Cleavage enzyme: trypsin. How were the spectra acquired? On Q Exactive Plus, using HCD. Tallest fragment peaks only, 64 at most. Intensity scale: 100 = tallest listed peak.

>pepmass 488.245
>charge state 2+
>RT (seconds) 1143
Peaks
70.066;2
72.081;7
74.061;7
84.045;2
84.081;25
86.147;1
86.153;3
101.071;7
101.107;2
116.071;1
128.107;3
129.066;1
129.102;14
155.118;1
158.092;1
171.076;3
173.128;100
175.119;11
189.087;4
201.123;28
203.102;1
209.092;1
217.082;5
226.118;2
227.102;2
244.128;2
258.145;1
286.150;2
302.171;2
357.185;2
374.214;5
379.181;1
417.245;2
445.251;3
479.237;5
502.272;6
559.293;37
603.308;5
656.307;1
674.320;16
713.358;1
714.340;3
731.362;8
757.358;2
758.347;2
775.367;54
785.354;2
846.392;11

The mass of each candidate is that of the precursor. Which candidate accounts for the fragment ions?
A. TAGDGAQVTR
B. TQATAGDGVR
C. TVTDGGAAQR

Best fit: C

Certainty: very high
Identified fragments:
- immonium V, 72.081
- a1, 74.061
- immonium Q-NH3, 84.045
- immonium Q, 101.071
- internal-GA, 129.066
- y1-NH3, 158.092
- a2, 173.128
- y1, 175.119
- internal-TD-CO, 189.087
- b2, 201.123
- internal-TD, 217.082
- y2-NH3, 286.150
- b3, 302.171
- y3-NH3, 357.185
- y3, 374.214
- y8-H2O²⁺, 379.181
- y4, 445.251
- parent-H2O²⁺, 479.237
- y5, 502.272
- y6, 559.293
- y7-H2O, 656.307
- y7, 674.320
- y8-H2O, 757.358
- y8-NH3, 758.347
- y8, 775.367